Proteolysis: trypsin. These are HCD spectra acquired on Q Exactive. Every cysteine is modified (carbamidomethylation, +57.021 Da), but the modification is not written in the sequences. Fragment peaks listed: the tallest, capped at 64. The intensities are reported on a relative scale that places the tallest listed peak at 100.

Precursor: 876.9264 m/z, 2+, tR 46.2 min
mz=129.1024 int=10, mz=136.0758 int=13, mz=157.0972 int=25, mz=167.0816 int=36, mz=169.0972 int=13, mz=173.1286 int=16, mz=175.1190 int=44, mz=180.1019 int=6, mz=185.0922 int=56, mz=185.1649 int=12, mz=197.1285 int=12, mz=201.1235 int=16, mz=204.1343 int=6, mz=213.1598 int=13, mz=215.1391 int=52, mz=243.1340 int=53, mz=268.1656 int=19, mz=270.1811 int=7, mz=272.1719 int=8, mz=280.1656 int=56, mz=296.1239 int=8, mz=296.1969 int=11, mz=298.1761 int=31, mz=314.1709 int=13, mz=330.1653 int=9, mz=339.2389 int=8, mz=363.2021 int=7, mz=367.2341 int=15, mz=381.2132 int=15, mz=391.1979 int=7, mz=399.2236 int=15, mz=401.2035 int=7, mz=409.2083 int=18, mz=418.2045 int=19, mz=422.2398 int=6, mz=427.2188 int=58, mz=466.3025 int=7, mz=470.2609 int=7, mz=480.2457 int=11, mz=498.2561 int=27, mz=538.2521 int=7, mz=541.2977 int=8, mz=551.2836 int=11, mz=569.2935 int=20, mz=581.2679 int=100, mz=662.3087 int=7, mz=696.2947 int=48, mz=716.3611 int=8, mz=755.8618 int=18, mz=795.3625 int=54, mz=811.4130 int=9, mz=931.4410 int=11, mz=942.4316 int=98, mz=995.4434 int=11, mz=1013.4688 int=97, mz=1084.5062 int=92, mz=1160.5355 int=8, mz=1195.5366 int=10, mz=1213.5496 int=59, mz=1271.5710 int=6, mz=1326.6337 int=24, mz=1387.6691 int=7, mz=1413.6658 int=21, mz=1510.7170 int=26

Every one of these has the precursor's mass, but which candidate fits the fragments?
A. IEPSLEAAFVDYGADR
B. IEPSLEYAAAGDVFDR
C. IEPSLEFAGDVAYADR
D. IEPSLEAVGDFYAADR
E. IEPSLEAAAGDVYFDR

Answer: A
Matched b and y ions: 16 for A, 9 for B, 9 for C, 10 for D and 12 for E.

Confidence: firm
Fragment assignments:
y1 175.1190
y4 418.2045
y5 581.2679
y6 696.2947
y7 795.3625
y8 942.4316
y9 1013.4688
y10 1084.5062
y11 1213.5496
y12 1326.6337
y13 1413.6658
y14 1510.7170
y14²⁺ 755.8618
b2 243.1340
b4 427.2188
b8 811.4130
y11-H2O 1195.5366
b4-H2O 409.2083
a2 215.1391
a4 399.2236
int PS-CO 157.0972
int PS-H2O 167.0816
int SL-CO 173.1286
int PS 185.0922
int SL 201.1235
int PSL-H2O 280.1656
int PSL 298.1761
int LEA 314.1709
int SLE 330.1653
int SLEA 401.2035
int PSLEA 498.2561
int PSLEAA 569.2935
Imm-Y 136.0758